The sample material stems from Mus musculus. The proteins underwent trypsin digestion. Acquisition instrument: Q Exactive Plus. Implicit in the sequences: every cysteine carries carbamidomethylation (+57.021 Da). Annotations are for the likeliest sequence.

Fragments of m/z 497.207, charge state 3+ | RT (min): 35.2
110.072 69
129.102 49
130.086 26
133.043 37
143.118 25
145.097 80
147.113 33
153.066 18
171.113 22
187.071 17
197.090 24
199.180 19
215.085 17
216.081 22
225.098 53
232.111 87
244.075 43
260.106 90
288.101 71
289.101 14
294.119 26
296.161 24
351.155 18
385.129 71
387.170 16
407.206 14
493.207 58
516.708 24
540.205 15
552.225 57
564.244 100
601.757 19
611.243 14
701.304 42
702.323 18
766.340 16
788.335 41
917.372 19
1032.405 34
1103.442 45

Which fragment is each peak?
- immonium H, 110.072
- y1-H2O+, 129.102
- y1-NH3+, 130.086
- immonium C(cam), 133.043
- VA-CO internal, 143.118
- y1+, 147.113
- VA internal, 171.113
- AD internal, 187.071
- SH internal, 225.098
- a2+, 260.106
- b2+, 288.101
- y6++, 351.155
- b3+, 387.170
- y4+, 493.207
- y9++, 516.708
- y10++, 552.225
- y5+, 564.244
- y11++, 601.757
- y6+, 701.304
- y7+, 788.335
- y8+, 917.372
- y9+, 1032.405
- y10+, 1103.442

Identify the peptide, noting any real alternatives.
[Delta:H(2)C(2)]-TCVADESHAGCEK [0.85]

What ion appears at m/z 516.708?
That peak, m/z 516.708, is y9++: the last 9 residues (DESHAGCEK), charge 2+.

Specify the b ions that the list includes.
b2 and b3.

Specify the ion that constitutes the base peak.
It is y5+ at m/z 564.244: the last 5 residues (AGCEK), charge 1+.